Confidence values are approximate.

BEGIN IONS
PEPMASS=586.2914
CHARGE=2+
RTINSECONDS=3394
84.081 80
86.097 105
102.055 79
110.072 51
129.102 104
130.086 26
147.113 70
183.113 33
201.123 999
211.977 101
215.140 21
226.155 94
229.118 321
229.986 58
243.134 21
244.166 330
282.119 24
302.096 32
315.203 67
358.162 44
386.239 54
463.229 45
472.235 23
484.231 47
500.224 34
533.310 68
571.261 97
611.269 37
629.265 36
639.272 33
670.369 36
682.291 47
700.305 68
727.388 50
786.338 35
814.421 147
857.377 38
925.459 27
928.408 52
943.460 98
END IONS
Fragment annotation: 147.113 [y1], 244.166 [y2], 315.203 [y3], 386.239 [y4], 533.310 [y5], 670.369 [y6], 727.388 [y7], 814.421 [y8], 943.460 [y9], 472.235 [y9(2+)], 229.118 [b2], 358.162 [b3], 639.272 [b6], 786.338 [b7], 857.377 [b8], 928.408 [b9], 129.102 [y1-H2O], 130.086 [y1-NH3], 226.155 [y2-H2O], 925.459 [y9-H2O], 463.229 [y9-H2O(2+)], 201.123 [a2], 215.140 [internal-LE-CO], 243.134 [internal-LE], 282.119 [internal-SGH], 84.081 [imm(K-NH3)], 86.097 [imm(L/I)], 102.055 [imm(E)], 110.072 [imm(H)]
ID: DLESGHFAAPK (0.99)
Modifications: none
Elemental formula: C52H78N14O17
Precursor mass error: +1.1 ppm
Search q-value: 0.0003
Species: Chlamydomonas reinhardtii
Measured neutral mass: 1170.568 Da

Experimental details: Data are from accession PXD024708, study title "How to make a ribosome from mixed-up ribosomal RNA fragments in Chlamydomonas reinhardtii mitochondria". Organism: Chlamydomonas reinhardtii. The protein sample was treated with trypsin for digestion. The mass spectrometer was Q Exactive.